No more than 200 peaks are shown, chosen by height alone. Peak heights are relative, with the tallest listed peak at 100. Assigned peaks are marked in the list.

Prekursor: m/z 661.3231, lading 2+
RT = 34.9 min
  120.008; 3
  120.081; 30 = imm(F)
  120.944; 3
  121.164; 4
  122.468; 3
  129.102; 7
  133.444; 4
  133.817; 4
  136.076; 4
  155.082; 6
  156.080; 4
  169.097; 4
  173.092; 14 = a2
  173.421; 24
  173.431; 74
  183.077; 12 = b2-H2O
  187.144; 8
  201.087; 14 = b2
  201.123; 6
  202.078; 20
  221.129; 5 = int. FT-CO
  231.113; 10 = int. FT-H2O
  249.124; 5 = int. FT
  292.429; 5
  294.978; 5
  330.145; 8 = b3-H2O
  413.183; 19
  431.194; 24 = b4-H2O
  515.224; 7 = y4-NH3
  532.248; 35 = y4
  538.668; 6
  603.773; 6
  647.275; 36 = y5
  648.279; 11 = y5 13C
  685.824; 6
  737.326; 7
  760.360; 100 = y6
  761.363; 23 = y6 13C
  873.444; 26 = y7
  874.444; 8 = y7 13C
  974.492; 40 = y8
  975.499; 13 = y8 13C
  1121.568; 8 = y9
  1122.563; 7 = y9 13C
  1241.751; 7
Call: EAFTIIDQNRD
Certainty: 99%
Other possibilities: none found
Formula: C56H88N16O21 | Monoisotopic mass: 1320.6310 Da | Error: +0.5 ppm | Share of listed intensity explained: 65% | Bond coverage: 6 of 10 | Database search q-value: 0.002 | Measured neutral mass: 1320.632 Da | Cleavage: one end was not made by the enzyme | Stretches of unproven order: E1-A2, Q8-D11

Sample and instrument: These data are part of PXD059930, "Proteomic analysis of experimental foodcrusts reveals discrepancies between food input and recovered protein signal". Salmon, beef fat and beetroot were mixed in 20% steps (21 mixtures), cooked repeatedly in ceramic vessels and the charred foodcrust was sampled after the 1st, 5th and 9th cooking and after 52 days of burial. Proteomics tested how well the recovered proteins reflect the food input. This deposit holds a few food reference runs and a foodcrust run. Protease: trypsin. Instrument used: Orbitrap Fusion. Fragmentation used: HCD.